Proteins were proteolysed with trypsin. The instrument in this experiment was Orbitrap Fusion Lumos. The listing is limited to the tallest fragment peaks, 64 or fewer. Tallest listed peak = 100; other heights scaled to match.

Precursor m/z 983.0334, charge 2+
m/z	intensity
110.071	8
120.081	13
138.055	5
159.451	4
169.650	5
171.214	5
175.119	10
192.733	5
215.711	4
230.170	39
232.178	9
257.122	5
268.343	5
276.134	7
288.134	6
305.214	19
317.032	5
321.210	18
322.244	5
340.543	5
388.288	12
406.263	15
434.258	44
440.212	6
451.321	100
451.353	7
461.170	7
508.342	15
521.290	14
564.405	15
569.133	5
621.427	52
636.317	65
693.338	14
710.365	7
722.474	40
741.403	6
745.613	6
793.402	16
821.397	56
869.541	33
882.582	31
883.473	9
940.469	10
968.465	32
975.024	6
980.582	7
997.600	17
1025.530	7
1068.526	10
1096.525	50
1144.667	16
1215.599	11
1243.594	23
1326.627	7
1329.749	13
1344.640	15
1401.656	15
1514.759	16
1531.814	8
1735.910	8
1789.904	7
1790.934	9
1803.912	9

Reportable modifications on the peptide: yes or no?
The answer is yes: a TMTpro tag on the N-terminus and a TMTpro tag on K12.

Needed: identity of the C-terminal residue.
K = lysine.

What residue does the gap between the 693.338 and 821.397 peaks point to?
The peaks are 128.059 apart, matching glutamine (Q) with residue mass 128.059.

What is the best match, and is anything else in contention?
  (+304.21)-ESDGQFQFTGIK(+304.21), very strong

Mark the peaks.
120.08 imm F, 276.13 QF internal, 305.21 cleaved tag, 406.26 a1, 434.26 b1, 451.32 y1, 521.29 b2, 564.41 y2, 621.43 y3, 636.32 b3, 693.34 b4, 722.47 y4, 793.40 a5, 821.40 b5, 869.54 y5, 940.47 a6, 968.47 b6, 980.58 y6-NH3, 997.60 y6, 1068.53 a7, 1096.53 b7, 1144.67 y7, 1215.60 a8, 1243.59 b8, 1326.63 b9-H2O, 1329.75 y9, 1344.64 b9, 1401.66 b10, 1514.76 b11, 1531.81 y11

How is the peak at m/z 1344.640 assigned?
Assignment for m/z 1344.640: b9, i.e. the first 9 residues (ESDGQFQFT), charge 1+.